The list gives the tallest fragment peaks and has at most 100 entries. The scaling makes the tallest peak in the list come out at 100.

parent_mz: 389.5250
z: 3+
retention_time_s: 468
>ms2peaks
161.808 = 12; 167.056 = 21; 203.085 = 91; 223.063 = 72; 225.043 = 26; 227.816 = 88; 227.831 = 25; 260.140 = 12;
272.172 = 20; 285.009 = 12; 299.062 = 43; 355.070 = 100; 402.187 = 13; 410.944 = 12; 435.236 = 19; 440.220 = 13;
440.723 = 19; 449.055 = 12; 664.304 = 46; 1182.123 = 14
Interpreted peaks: 272.172 y2; 435.236 y3; 664.304 y5; 440.220 y7^2; 260.140 a2
Suggested sequence: TWSKNDYPR, 99%
PTMs: none
Precursor error: +1.3 ppm
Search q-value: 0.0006

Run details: Sample details: material: bacterial colonies isolated from retail chicken meat; medium: selective agar, microaerobic, 37 °C; extract: whole-cell lysate, in-gel trypsin digest. Proteins were digested with trypsin. Source instrument: Orbitrap Exploris 240.